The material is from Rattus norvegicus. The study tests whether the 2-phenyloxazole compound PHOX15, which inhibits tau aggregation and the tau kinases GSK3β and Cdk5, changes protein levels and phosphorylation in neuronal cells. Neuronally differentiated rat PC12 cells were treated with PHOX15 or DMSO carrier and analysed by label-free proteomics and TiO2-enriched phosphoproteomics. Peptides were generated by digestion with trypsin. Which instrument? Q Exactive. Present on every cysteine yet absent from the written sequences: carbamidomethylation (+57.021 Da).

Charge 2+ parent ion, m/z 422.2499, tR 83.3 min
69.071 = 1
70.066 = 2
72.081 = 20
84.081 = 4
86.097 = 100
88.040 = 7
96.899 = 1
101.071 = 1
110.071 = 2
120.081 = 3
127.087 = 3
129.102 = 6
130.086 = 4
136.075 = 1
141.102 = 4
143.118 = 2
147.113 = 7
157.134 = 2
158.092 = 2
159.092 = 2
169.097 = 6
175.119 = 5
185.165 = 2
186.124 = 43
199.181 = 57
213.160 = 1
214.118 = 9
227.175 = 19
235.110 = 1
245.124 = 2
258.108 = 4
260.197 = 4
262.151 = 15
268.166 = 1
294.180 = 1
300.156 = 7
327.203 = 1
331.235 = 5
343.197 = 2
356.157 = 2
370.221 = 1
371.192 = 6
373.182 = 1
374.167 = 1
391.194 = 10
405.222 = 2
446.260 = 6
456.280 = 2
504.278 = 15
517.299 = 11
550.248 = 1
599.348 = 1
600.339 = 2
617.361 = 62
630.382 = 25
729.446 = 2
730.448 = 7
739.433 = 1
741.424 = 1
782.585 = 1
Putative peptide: NVLADALK - high
Mass error: -1.1 ppm
Backbone bonds with an ion: 7 of 7
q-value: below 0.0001
What each peak is: immonium L/I at 86.097 | a2 at 186.124 | y6 at 630.382 | immonium V at 72.081 | y5 at 517.299 | b2 at 214.118 | y1 at 147.113 | immonium D at 88.040 | internal LAD at 300.156 | internal LADA at 371.192 | y1-H2O at 129.102 | y4 at 446.260 | y3 at 331.235 | immonium K-NH3 at 84.081 | y2 at 260.197 | y1-NH3 at 130.086 | internal ADA at 258.108 | internal VL-CO at 185.165 | y7 at 729.446 | internal VL at 213.160 | b3 at 327.203